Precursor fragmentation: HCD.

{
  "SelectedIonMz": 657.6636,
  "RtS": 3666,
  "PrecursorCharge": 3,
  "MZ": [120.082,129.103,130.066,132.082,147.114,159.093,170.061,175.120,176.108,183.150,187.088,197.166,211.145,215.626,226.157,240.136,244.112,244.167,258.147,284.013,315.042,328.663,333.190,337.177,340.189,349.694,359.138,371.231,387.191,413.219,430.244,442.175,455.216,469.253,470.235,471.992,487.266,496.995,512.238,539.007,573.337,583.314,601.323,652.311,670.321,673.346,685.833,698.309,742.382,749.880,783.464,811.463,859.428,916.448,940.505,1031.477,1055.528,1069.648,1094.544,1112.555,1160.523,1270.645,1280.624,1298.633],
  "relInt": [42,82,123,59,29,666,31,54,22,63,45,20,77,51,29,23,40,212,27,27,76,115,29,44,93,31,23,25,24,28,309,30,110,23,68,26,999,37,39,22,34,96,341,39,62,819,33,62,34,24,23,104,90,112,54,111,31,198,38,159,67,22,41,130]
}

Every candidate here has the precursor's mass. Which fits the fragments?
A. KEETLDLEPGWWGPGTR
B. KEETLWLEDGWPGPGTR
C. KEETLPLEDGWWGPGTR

KEETLPLEDGWWGPGTR, listed as C.

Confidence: 0.99
Assignments:
159.093 → immonium W
175.120 → y1
183.150 → internal LP-CO
211.145 → internal LP
215.626 → y4(2+)
240.136 → b2-H2O
244.112 → internal GW
258.147 → b2
328.663 → y6-NH3(2+)
333.190 → y3
337.177 → y6(2+)
340.189 → internal PLE
349.694 → b6(2+)
359.138 → internal DGW
387.191 → b3
413.219 → y4-NH3
430.244 → y4
455.216 → internal PLED
469.253 → y5-H2O
470.235 → y5-NH3
487.266 → y5
512.238 → internal PLEDG
583.314 → b5-H2O
601.323 → b5
673.346 → y6
685.833 → y12(2+)
742.382 → y13(2+)
783.464 → a7
811.463 → b7
859.428 → y7
916.448 → y8
940.505 → b8
1031.477 → y9
1055.528 → b9
1094.544 → b10-H2O
1112.555 → b10
1160.523 → y10
1270.645 → a11
1280.624 → b11-H2O
1298.633 → b11